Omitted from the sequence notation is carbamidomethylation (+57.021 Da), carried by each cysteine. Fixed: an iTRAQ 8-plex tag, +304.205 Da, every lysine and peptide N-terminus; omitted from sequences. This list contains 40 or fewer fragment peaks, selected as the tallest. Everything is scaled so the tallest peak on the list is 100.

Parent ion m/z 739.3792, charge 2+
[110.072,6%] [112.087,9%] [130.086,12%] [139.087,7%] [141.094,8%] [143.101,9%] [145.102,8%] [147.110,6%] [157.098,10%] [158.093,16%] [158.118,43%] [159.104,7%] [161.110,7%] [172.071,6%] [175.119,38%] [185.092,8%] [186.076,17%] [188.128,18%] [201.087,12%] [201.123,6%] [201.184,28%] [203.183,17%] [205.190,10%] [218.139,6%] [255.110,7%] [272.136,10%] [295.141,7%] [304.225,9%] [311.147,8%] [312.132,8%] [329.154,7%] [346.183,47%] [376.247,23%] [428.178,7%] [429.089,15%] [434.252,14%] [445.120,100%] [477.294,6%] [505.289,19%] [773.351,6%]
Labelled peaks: 112.087 = Imm-R-NH3, 158.093 = y1-NH3+, 175.119 = y1+, 272.136 = y2-NH3+, 295.141 = y5++, 329.154 = y3-NH3+, 346.183 = y3+, 376.247 = b1+, 428.178 = int PSQD, 477.294 = a2+, 505.289 = b2+, 773.351 = y7+
Putative IDs:
* AEVTPSQDGNR - secure, 99%
Mods: only the fixed ones
Chemical formula: C53[13C]7H100N19[15N]O23
Calculated mass: 1476.7475 Da
Matched intensity: 32%
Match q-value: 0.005
Stretches of unproven order: V3-T4, P5-S6, Q7-D8, G9-N10

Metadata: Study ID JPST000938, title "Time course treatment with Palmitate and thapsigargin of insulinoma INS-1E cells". The sample comes from Rattus rattus. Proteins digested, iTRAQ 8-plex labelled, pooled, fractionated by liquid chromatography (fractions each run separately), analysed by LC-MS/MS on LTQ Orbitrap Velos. Sample conditions: material: INS-1E insulinoma cells; strain: INS-1E. Protease used: trypsin. Fragmentation was carried out by HCD, with LTQ Orbitrap Velos as the instrument.